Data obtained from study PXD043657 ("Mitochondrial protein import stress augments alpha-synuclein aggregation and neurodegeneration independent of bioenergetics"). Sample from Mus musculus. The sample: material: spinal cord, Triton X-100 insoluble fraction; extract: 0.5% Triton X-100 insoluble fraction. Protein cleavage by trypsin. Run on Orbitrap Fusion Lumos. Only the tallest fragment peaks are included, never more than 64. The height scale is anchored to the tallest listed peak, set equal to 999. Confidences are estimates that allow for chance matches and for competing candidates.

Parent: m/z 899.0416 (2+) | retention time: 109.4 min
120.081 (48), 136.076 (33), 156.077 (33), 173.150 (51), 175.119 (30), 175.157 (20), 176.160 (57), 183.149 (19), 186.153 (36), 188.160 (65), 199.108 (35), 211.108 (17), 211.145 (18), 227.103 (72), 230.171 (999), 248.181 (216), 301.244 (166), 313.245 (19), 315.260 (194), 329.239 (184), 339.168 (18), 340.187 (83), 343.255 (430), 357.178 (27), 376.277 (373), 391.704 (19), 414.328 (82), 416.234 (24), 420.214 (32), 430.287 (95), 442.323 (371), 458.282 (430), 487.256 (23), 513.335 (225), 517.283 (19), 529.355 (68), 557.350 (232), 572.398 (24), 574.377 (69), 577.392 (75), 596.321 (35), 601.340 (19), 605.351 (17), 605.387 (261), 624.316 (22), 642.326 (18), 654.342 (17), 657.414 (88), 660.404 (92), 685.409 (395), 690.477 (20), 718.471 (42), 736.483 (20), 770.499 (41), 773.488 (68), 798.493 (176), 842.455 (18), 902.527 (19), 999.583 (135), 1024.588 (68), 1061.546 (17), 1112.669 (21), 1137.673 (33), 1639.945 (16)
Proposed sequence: (tmt)-VEVQLPELFHK(tmt) [0.99]
Modifications: a TMT 6/10/11-plex tag on the N-terminus and a TMT 6/10/11-plex tag on K11 | Error: +4.7 ppm | Share of listed intensity explained: 64% | Backbone bonds with an ion: 10 of 10 | From protein: Voltage-gated potassium channel subunit beta-2 (Kcnab2, P62482) | Position in protein: 225-235 | Protein's organism: Mus musculus | Stretches of unproven order: none
Assigned peaks: Imm-F (120.081), int LP-CO (183.149), int PE-CO (199.108), int LP (211.145), int PE (227.103), intact tag (230.171), a1 (301.244), b1 (329.239), int EVQ-H2O (339.168), int LPE (340.187), int EVQ (357.178), y1 (376.277), a2 (430.287), b2 (458.282), int PELF (487.256), y2 (513.335), a3 (529.355), b3 (557.350), int PELFH (624.316), a4 (657.414), y3 (660.404), b4 (685.409), a5 (770.499), y4 (773.488), b5 (798.493), y5 (902.527), y6 (999.583), b7 (1024.588), y7 (1112.669), b8 (1137.673)